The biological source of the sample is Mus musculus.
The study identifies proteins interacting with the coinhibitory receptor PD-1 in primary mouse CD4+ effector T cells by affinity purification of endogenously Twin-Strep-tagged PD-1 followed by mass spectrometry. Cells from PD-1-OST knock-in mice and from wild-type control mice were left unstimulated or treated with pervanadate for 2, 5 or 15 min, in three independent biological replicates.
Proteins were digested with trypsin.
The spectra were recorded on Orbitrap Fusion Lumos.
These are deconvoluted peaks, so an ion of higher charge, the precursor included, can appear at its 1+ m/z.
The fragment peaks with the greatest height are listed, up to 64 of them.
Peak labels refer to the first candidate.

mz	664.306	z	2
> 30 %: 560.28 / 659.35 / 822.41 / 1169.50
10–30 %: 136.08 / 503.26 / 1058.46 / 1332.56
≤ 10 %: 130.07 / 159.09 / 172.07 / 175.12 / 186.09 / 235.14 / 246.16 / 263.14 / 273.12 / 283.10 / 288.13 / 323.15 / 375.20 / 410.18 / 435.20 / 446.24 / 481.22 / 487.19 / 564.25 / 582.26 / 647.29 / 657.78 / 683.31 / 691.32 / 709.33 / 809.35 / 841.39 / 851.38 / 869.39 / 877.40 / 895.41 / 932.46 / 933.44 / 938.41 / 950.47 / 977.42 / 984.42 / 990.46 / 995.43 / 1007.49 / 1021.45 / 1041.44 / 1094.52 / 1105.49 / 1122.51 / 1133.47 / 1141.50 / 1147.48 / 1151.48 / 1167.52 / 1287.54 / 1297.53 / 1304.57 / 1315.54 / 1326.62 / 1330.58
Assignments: 560.28 [b5], 869.39 [y7], 851.38 [y7-H2O], 938.41 [y8-H2O], 691.32 [b6], 435.20 [y7 2+], 877.40 [b8], 175.12 [y1]
Assignment: QRSSTMDAFER (prob. 0.70); else something else (prob. 0.30)
Observed mass: 1326.597 Da